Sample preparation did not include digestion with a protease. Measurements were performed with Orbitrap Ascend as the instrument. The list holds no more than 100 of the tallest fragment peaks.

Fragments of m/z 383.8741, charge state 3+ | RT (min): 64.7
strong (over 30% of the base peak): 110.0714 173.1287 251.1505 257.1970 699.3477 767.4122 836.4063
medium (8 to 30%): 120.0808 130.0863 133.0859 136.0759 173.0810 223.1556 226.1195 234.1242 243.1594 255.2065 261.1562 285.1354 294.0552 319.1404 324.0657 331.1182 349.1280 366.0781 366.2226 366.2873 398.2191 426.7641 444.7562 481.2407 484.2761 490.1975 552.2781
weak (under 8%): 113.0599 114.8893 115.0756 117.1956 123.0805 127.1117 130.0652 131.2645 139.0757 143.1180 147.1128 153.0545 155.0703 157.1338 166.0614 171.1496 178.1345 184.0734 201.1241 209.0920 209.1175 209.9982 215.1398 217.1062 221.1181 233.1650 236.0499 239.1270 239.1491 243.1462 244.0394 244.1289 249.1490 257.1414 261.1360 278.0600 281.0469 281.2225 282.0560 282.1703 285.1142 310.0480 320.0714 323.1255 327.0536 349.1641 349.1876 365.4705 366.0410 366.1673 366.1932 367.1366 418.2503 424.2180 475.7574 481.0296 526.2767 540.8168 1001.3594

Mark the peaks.
H immonium = 110.0714, F immonium = 120.0808, y1-NH3+ = 130.0863, Y immonium = 136.0759, y1+ = 147.1128, a2+ = 173.1287, b2+ = 201.1241, y2-H2O+ = 243.1462, y2-NH3+ = 244.1289, y2+ = 261.1562, internal LHF = 398.2191, y3+ = 424.2180, y4+ = 481.2407, y5+ = 552.2781, y6+ = 699.3477, y7+ = 836.4063

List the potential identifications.
SILHFAGYNK
P(correct): 0.99

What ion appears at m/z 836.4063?
The m/z 836.4063 peak is y7+, meaning the last 7 residues (HFAGYNK), charge 1+.

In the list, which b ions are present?
b2.

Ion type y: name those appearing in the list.
y1, y2, y3, y4, y5, y6 and y7.

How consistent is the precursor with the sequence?
The error is +2.3 ppm relative to the theoretical m/z of 383.8732.